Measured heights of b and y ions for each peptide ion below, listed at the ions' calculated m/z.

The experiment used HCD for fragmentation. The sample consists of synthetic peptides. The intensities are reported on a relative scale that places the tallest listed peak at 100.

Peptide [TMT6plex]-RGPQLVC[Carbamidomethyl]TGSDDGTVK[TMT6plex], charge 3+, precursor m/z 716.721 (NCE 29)
758.375  100 "b12^2",
700.861  69 "b11^2",
633.413  50 "y4",
748.440  36 "y5",
376.276  26 "y1",
440.782  24 "b6^2",
837.409  23 "b14^2",
520.797  20 "b7^2",
643.348  20 "b10^2",
475.344  18 "y2",
571.321  17 "b8^2",
1007.521  15 "y8",
886.944  13 "b15^2",
786.885  12 "b13^2",
863.467  12 "y6",
599.832  10 "b9^2",
1108.568  9 "y9",
1268.599  8 "y10",
391.248  5 "b5^2",
880.557  5 "b6",
634.803  4 "y10^2",
950.499  4 "y7",
1367.667  4 "y11",
386.271  3 "b1",
576.392  3 "y3"

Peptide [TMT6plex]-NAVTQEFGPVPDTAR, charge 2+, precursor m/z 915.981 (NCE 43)
347.204  100 "y3",
415.250  91 "b2",
344.213  84 "b1",
175.119  54 "y1",
514.319  51 "b3",
559.283  25 "y5",
872.468  23 "b6",
743.425  20 "b5",
615.366  19 "b4",
959.495  15 "y9",
812.426  13 "y8",
1076.557  12 "b8",
246.156  10 "y2",
755.405  9 "y7",
1317.643  9 "y12",
1019.536  7 "b7",
1088.537  6 "y10",
1416.712  5 "y13",
1216.596  4 "y11",
462.231  3 "y4",
1487.749  3 "y14"

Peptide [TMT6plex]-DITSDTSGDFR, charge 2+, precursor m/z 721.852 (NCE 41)
322.187  100 "y2",
345.197  46 "b1",
175.119  27 "y1",
761.388  23 "b5",
682.315  20 "y6",
458.281  14 "b2",
559.329  10 "b3",
1121.516  10 "b9",
1098.506  9 "y10",
646.361  5 "b4",
862.436  4 "b6",
985.422  4 "y9",
884.374  3 "y8",
581.268  2 "y5",
797.342  2 "y7",
949.468  2 "b7",
1006.489  2 "b8",
437.214  1 "y3",
494.236  1 "y4"

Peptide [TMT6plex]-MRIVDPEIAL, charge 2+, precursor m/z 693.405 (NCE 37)
422.749  100 "b5^2",
535.797  34 "b7^2",
844.491  11 "b5",
592.339  9 "b8^2",
203.139  8 "y2",
1070.587  7 "b7",
132.102  6 "y1",
627.858  4 "b9^2",
471.276  3 "b6^2",
517.312  1 "b2",
542.318  1 "y5"

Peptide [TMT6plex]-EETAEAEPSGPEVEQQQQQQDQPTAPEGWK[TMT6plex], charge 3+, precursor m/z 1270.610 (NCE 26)
989.462  100 "b7",
845.472  95 "y5",
1114.609  51 "y8",
860.420  19 "b6",
376.276  18 "y1",
557.808  17 "y8^2",
789.383  15 "b5",
916.509  15 "y6",
619.377  12 "y3",
1411.183  10 "y23^2",
1173.547  9 "b9",
660.340  8 "b4",
1357.695  7 "y10",
1230.569  6 "b10",
1555.733  5 "b13",
562.355  4 "y2",
589.303  4 "b3",
1242.668  4 "y9",
359.213  3 "b1",
423.240  3 "y5^2",
488.255  3 "b2",
1017.557  3 "y7",
1456.664  3 "b12",
1485.754  3 "y11",
1684.775  3 "b14",
458.758  2 "y6^2",
621.838  2 "y9^2",
743.380  2 "y11^2",
748.419  2 "y4",
807.410  2 "y12^2",
871.439  2 "y13^2",
935.468  2 "y14^2",
999.498  2 "y15^2",
1319.141  2 "y21^2",
1063.527  1 "y16^2",
1086.515  1 "b8",
1290.630  1 "y20^2",
1613.812  1 "y12",
1812.834  1 "b15"

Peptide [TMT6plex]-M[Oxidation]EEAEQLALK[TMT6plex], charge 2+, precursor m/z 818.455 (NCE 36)
376.276  100 "y1",
560.397  78 "y3",
489.360  63 "y2",
673.481  41 "y4",
801.540  40 "y5",
1001.619  34 "y7",
1259.704  30 "y9",
930.582  29 "y6",
1130.662  22 "y8",
1147.550  17 "b8",
963.429  16 "b6",
835.370  15 "b5",
1076.513  13 "b7",
635.291  12 "b3",
377.206  11 "b1",
706.328  9 "b4",
506.248  7 "b2"

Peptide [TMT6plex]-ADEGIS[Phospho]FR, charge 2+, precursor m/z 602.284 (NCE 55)
416.234  100 "b2",
175.119  72 "y1",
545.277  48 "b3",
602.298  38 "b4",
301.207  27 "b1",
322.187  17 "y2"